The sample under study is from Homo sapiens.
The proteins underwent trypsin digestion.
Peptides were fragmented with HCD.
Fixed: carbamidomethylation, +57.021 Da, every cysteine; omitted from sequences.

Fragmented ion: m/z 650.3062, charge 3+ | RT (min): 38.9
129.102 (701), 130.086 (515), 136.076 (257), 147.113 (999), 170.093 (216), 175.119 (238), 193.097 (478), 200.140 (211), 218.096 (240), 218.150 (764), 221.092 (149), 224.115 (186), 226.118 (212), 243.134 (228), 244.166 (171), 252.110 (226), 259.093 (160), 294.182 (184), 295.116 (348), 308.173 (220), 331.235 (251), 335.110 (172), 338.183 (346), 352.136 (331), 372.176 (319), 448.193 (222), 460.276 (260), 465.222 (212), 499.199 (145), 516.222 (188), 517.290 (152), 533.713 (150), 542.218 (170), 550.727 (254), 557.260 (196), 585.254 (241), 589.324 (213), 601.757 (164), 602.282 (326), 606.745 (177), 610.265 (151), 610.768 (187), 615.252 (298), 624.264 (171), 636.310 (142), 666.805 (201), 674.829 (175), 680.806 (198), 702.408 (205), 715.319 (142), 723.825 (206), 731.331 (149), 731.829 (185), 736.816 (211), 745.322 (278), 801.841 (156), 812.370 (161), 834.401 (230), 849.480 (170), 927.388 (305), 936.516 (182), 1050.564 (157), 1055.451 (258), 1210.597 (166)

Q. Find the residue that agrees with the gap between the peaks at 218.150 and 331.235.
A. Subtraction gives 113.085, which matches the residue mass of leucine or isoleucine (L/I) (113.084).

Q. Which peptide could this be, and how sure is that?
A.
* (carb)-NHGLHHCNSFLEELAK - 0.99

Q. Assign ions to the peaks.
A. 129.102: y1-H2O | 130.086: y1-NH3 | 147.113: y1 | 200.140: y2-H2O | 218.150: y2 | 243.134: LE internal | 259.093: EE internal | 295.116: b2 | 308.173: HGL internal | 331.235: y3 | 335.110: b3-NH3 | 352.136: b3 | 372.176: LEE internal | 448.193: b4-NH3 | 460.276: y4 | 465.222: b4 | 542.218: b9-NH3 2+ | 550.727: b9 2+ | 585.254: b5-NH3 | 589.324: y5 | 602.282: b5 | 615.252: b10-H2O 2+ | 624.264: b10 2+ | 680.806: b11 2+ | 702.408: y6 | 736.816: b12-NH3 2+ | 745.322: b12 2+ | 849.480: y7 | 936.516: y8 | 1050.564: y9 | 1210.597: y10